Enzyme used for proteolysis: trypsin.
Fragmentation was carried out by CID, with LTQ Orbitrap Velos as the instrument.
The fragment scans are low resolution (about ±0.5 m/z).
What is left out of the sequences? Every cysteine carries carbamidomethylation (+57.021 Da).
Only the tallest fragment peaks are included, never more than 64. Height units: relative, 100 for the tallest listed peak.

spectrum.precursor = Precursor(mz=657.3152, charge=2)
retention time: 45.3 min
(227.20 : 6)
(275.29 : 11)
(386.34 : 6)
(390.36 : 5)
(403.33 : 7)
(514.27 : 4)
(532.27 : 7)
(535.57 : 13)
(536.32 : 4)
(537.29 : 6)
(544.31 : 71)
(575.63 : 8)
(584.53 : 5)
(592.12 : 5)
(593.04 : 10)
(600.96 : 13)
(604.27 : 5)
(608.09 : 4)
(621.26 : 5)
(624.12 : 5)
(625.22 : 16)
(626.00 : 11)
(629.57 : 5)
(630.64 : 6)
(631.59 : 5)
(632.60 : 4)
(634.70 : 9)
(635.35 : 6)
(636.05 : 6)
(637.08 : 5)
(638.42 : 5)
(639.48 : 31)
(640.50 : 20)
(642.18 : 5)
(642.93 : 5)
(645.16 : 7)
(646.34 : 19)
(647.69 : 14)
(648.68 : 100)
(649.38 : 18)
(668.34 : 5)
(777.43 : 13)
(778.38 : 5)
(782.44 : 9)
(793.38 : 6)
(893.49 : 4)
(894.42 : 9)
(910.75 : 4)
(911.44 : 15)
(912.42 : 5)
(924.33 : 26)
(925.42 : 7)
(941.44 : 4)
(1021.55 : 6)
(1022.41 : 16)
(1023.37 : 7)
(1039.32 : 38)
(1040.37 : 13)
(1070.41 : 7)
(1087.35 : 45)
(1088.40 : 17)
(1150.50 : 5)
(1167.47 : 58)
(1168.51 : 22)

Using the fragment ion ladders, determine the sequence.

Taking the precursor at m/z 657.3152 with its charge of 2+, we get a neutral mass of 1312.616 Da.

Series: y; read from: C-terminus; start: water plus a proton (19.018):
y2 275.29: +256.27 = perhaps K/Q + K/Q
y3 403.33: +128.04 = K/Q
y4 532.27: +128.94 = E
y5 646.34: +114.07 = N
y6 777.43: +131.09 = M
y7 924.33: +146.90 = perhaps F, or M(+15.99)
y8 1087.35: +163.02 = Y
MH+ minus the last y ion: 226.27 = possibly E + P, or L/I + L/I (order not shown)

Beginning at a proton (1.007), read the b ions from the N-terminus:
b2 227.20: +226.19 = possibly E + P, or L/I + L/I (order not shown)
b3 390.36: +163.16 = Y
b4 537.29: +146.93 = perhaps F, or M(+15.99)
b5 668.34: +131.05 = M
b6 782.44: +114.10 = N
b7 911.44: +129.00 = E
b8 1039.32: +127.88 = K/Q
b9 1167.47: +128.15 = K/Q
Subtracting water and the last b ion from MH+: 128.14 = K/Q

That gives [226.19]Y[146.93]MNE(K/Q)(K/Q)(K/Q); these steps do not settle the rest.

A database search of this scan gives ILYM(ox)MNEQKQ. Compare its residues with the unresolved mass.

IL accounts for the 226.19 gap (calc. 226.168).
M(ox) accounts for the 146.93 gap (calc. 147.035).
Calculated mass 1312.616 Da; observed 1312.616 Da.

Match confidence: 90%
Close rivals: ILYMM(ox)NEQKQ, probability 5%
Fragment annotation for the leading candidate:
  227.20 b2
  275.29 y2
  386.34 y3-NH3
  390.36 b3
  403.33 y3
  514.27 y4-H2O
  532.27 y4
  537.29 b4
  544.31 y8²⁺
  600.96 y9²⁺
  646.34 y5
  648.68 prec-H2O²⁺
  668.34 b5
  777.43 y6
  778.38 y6 13C
  782.44 b6
  893.49 b7-H2O
  894.42 b7-NH3
  911.44 b7
  912.42 b7 13C
  924.33 y7
  925.42 y7 13C
  1021.55 b8-H2O
  1022.41 b8-NH3
  1023.37 b8-NH3 13C
  1039.32 b8
  1040.37 b8 13C
  1070.41 y8-NH3
  1087.35 y8
  1088.40 y8 13C
  1150.50 b9-NH3
  1167.47 b9
  1168.51 b9 13C